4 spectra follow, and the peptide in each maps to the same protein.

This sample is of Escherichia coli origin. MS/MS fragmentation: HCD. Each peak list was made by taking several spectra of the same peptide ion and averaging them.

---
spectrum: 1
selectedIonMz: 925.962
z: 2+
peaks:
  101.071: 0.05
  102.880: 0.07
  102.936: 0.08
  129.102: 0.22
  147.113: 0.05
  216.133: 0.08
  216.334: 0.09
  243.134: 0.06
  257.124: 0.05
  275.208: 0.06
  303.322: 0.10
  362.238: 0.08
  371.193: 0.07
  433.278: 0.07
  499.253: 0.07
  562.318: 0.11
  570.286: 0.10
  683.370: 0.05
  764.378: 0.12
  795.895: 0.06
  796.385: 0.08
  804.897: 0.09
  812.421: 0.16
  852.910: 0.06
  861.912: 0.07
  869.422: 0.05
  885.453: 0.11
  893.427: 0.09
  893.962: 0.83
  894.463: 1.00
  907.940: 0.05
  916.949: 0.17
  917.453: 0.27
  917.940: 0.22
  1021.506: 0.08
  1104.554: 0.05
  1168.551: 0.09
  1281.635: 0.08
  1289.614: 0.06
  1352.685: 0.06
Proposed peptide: LEQQALM(ox)KESDEASKK
Match probability: 99%
Assigned peaks:
* 101.071 = Imm-Q
* 129.102 = y1-H2O
* 147.113 = y1
* 216.133 = int SK
* 243.134 = b2
* 257.124 = int QQ
* 275.208 = y2
* 362.238 = y3
* 371.193 = b3
* 433.278 = y4
* 499.253 = b4
* 562.318 = y5
* 570.286 = b5
* 683.370 = b6
* 764.378 = y7
* 795.895 = y14-H2O^2+
* 796.385 = y14-NH3^2+
* 804.897 = y14^2+
* 852.910 = b15^2+
* 869.422 = y15^2+
* 893.427 = y8
* 893.962 = parent-CH4SO^2+
* 894.463 = parent-CH4SO^2+ isotope
* 916.949 = parent-H2O^2+
* 917.453 = parent-NH3^2+
* 917.940 = parent-NH3^2+ isotope
* 1021.506 = y9
* 1104.554 = y10-CH4SO
* 1168.551 = y10
* 1281.635 = y11
* 1289.614 = b11
* 1352.685 = y12

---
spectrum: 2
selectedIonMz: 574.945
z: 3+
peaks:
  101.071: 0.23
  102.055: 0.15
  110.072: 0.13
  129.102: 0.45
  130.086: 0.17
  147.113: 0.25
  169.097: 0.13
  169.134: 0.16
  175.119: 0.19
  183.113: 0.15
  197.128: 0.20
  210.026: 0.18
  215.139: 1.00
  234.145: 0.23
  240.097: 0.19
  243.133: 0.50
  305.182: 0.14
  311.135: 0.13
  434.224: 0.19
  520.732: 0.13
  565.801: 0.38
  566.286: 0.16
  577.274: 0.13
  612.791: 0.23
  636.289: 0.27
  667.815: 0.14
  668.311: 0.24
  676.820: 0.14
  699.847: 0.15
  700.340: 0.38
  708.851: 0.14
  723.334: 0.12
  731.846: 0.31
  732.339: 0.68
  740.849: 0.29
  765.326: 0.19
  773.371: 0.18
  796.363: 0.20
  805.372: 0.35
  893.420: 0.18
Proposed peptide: LEQQALM(ox)KESDEASK
Match probability: 99%
Assigned peaks:
* 101.071 = Imm-Q
* 102.055 = Imm-E
* 129.102 = y1-H2O
* 130.086 = y1-NH3
* 147.113 = y1
* 215.139 = a2
* 234.145 = y2
* 243.133 = b2
* 305.182 = y3
* 434.224 = y4
* 520.732 = y9^2+
* 577.274 = y10^2+
* 612.791 = y11^2+
* 636.289 = y6
* 667.815 = y12-H2O^2+
* 668.311 = y12-NH3^2+
* 676.820 = y12^2+
* 708.851 = y13-CH4SO^2+
* 731.846 = y13-H2O^2+
* 732.339 = y13-NH3^2+
* 740.849 = y13^2+
* 765.326 = y7
* 773.371 = y14-CH4SO^2+
* 796.363 = y14-H2O^2+
* 805.372 = y14^2+
* 893.420 = y8

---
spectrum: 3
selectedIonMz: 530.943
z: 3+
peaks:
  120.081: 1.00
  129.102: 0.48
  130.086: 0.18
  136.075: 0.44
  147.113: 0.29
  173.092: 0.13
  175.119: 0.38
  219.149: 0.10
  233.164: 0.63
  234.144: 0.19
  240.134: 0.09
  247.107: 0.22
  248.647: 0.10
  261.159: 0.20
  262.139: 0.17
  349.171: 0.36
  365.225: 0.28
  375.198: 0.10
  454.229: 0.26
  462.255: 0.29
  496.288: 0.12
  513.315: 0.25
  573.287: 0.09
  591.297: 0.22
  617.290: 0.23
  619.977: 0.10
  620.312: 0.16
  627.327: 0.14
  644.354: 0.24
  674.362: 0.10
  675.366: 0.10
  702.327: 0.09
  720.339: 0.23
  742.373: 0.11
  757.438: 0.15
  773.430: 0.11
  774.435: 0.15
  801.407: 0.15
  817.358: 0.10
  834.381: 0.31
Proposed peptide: KRLDMLNEELSDK
Match probability: 99%
Assigned peaks:
* 129.102 = y1-H2O
* 130.086 = y1-NH3
* 147.113 = y1
* 248.647 = b4-NH3^2+
* 262.139 = y2
* 349.171 = y3
* 462.255 = y4
* 496.288 = b4-NH3
* 513.315 = b4
* 573.287 = y5-H2O
* 591.297 = y5
* 627.327 = b5-NH3
* 644.354 = b5
* 702.327 = y6-H2O
* 720.339 = y6
* 757.438 = b6
* 817.358 = y7-NH3
* 834.381 = y7

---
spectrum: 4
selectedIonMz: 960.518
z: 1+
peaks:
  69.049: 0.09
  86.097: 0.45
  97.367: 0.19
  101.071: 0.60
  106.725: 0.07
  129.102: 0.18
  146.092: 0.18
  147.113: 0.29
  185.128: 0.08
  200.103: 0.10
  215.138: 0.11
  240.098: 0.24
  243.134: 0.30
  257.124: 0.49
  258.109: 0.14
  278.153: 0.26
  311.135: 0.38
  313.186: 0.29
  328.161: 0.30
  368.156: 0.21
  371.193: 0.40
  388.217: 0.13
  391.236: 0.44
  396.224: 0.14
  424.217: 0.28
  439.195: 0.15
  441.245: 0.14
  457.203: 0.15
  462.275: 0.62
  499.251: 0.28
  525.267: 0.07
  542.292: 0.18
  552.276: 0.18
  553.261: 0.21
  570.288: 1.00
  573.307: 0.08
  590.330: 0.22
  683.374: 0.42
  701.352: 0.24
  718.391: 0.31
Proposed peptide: LEQQALMK
Match probability: 99%
Assigned peaks:
* 86.097 = Imm-L/I
* 101.071 = Imm-Q
* 129.102 = y1-H2O
* 147.113 = y1
* 185.128 = int AL
* 200.103 = int QA
* 215.138 = a2
* 240.098 = int EQ-H2O
* 243.134 = b2
* 257.124 = int QQ
* 258.109 = int EQ
* 278.153 = y2
* 313.186 = int QAL
* 328.161 = int QQA
* 371.193 = b3
* 391.236 = y3
* 441.245 = int QQAL
* 457.203 = int EQQA
* 462.275 = y4
* 499.251 = b4
* 542.292 = a5
* 552.276 = b5-H2O
* 553.261 = b5-NH3
* 570.288 = b5
* 573.307 = y5-NH3
* 590.330 = y5
* 683.374 = b6
* 718.391 = y6

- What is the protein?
  Chaperone protein ClpB (clpB, P63284).

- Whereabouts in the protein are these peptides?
  LEQQALMK (424-431), LEQQALMKESDEASK (424-438), LEQQALMKESDEASKK (424-439), KRLDMLNEELSDK (439-451).

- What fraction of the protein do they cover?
  The coverage comes to 28 of 857 residues, or 3%.